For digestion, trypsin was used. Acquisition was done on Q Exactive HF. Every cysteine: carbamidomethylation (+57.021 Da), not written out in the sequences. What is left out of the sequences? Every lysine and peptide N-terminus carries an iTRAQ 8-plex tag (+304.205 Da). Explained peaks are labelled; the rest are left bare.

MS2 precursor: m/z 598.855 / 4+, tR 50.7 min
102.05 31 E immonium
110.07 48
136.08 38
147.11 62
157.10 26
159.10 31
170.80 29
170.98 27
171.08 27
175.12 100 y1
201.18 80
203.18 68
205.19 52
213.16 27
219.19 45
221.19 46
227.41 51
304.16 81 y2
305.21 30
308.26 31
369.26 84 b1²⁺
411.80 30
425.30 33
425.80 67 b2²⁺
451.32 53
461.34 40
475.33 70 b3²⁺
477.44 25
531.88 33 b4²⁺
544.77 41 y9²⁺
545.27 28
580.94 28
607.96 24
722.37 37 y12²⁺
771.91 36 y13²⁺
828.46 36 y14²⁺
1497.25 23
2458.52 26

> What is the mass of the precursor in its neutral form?
The value is 2391.391 Da, the product of (m/z − 1.00728) and 4.

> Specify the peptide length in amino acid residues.
A total of 15 residues.

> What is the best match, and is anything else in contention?
- KLVILEGELERAEER 0.99

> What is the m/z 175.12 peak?
Ion: y1. m/z: 175.12. Corresponds to the last residue (R), charge 1+.

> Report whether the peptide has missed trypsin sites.
2 missed, following K1 and R11.

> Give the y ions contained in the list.
y1, y2, y9, y12, y13 and y14.